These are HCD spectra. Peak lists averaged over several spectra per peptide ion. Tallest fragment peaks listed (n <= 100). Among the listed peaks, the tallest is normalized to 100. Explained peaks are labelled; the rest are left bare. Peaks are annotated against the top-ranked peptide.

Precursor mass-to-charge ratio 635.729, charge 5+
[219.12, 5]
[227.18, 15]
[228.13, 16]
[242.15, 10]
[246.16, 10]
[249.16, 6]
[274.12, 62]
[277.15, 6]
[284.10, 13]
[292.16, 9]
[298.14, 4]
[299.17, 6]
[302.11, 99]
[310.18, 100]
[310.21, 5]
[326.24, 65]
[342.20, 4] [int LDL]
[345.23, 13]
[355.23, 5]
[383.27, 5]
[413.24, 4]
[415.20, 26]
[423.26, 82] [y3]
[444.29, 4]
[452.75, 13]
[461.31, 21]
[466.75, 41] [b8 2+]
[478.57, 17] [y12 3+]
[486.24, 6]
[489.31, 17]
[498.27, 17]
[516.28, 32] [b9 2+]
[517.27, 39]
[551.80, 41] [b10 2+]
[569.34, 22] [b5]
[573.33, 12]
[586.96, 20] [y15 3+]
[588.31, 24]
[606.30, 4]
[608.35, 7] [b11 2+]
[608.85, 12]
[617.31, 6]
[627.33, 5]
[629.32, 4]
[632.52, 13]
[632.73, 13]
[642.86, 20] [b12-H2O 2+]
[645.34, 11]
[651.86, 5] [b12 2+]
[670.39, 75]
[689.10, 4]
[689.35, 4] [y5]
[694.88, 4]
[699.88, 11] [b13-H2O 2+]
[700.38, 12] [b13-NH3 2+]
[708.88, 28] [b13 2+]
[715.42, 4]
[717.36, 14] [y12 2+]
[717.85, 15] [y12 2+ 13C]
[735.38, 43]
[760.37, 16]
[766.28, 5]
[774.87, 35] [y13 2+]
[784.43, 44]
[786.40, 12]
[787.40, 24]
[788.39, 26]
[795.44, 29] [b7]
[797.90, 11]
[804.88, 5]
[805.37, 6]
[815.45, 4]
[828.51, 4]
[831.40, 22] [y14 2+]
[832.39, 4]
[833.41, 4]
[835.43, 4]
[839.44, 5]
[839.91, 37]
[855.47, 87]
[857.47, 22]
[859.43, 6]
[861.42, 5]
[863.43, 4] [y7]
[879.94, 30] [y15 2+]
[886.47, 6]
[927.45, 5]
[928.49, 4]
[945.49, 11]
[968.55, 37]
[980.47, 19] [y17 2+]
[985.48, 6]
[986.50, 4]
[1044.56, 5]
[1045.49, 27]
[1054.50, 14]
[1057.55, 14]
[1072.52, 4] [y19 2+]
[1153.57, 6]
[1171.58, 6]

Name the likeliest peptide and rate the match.
LRDALPEHVAISNPLDLRDDASSEHYIK, probability 99%

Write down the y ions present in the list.
y3, y5, y7, y12, y13, y14, y15, y17 and y19.

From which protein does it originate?
Peptidyl-lysine N-acetyltransferase PatZ (patZ, P76594), residues 326 to 353.

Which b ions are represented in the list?
b5, b7, b8, b9, b10, b11, b12 and b13.